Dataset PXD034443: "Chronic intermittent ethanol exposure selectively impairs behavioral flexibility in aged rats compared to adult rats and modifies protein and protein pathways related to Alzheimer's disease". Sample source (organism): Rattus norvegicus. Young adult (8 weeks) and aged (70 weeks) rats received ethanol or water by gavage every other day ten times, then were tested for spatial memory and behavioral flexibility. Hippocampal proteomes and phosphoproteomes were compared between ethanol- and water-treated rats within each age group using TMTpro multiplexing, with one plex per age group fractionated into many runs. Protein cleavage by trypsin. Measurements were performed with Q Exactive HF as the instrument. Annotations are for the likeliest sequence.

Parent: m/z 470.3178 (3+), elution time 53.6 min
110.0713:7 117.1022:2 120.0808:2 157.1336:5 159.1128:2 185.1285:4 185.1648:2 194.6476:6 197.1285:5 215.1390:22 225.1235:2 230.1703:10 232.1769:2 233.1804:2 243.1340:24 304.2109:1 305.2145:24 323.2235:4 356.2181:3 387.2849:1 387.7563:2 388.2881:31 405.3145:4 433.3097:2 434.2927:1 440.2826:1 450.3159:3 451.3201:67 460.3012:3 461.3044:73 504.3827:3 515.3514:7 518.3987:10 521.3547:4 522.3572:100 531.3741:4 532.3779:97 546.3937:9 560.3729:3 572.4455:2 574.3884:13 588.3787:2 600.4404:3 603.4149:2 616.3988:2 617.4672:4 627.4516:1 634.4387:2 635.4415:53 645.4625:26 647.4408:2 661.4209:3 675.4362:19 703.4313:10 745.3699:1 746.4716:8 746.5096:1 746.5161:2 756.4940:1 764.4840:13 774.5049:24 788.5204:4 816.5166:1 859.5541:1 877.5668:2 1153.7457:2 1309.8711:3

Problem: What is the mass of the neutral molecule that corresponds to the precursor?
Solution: 1407.932 Da, where the mass equals 3 times (m/z − 1.00728).

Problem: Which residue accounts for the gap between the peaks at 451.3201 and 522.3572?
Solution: It works out to 71.0371, which fits alanine (A) (residue mass 71.0371).

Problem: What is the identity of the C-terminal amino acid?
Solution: The residue is lysine (K).

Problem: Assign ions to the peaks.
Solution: y1 +K(tmtpro) = 451.3201, y2 +A = 522.3572, y3 +L = 635.4415, y4 +E = 764.4840, y5 +L = 877.5668, y6 +K(tmtpro) = 1309.8711, b2 +VK(tmtpro) = 532.3779, b3 +L = 645.4625, b4 +E = 774.5049, b4(2+) = 387.7563, y1-18 = 433.3097, y1-17 = 434.2927, y4-18 = 746.4716, y5-18 = 859.5541, b2-17 = 515.3514, b3-18 = 627.4516, b4-18 = 756.4940, a2 = 504.3827, a3 = 617.4672, a4 = 746.5096, int LA-28 = 157.1336, int LA = 185.1285, int LE-28 = 215.1390, int LE-18 = 225.1235, int LE = 243.1340, int LEL = 356.2181, int K(tmtpro)L-28 = 518.3987, int K(tmtpro)L = 546.3937, int K(tmtpro)LE = 675.4362, int K(tmtpro)LEL = 788.5204, tag ion = 305.2145

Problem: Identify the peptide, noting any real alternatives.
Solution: VK(tmtpro)LELAK(tmtpro)
Probability correct: 99%
Close rivals: none close

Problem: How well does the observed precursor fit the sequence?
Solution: The calculated m/z equals 470.3176; accordingly, the error equals +0.4 ppm.

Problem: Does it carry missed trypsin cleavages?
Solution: Missed cleavages: 1; C-terminal to K2.